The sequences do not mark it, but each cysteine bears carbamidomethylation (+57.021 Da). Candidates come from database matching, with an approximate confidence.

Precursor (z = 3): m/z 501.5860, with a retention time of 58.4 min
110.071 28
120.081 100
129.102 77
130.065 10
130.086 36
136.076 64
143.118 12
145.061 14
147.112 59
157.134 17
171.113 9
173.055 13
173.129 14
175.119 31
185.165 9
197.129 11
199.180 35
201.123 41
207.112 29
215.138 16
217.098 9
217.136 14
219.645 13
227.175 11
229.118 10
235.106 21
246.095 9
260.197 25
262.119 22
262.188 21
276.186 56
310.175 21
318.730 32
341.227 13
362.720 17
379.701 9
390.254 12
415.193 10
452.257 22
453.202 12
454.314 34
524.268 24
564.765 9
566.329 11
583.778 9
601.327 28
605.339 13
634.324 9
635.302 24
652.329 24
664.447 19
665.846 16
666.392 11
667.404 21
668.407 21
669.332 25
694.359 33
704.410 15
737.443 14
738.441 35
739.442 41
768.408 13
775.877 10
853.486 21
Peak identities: 110.071 is imm H | 120.081 is imm F | 129.102 is y1-H2O | 130.086 is y1-NH3 | 145.061 is a2 | 147.112 is y1 | 173.055 is b2 | 260.197 is y2 | 601.327 is y9²⁺ | 665.846 is y10²⁺ | 694.359 is y11²⁺
Best match: N(deam)GECFRLDHLIK (confidence 0.99)
Elemental formula: C65H103N19O20S; Precursor error: +0.9 ppm; Intensity explained: 29%; Bond coverage: 5 of 11; Measured neutral mass: 1501.736 Da; Order not fixed by the main ion series: C4-L10

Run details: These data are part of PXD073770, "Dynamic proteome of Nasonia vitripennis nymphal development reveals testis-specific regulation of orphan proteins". The sample derives from Nasonia vitripennis. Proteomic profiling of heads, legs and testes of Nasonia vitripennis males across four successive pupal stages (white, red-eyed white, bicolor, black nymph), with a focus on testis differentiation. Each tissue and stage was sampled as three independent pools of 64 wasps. The protein sample was treated with trypsin for digestion. Which instrument? Q Exactive HF.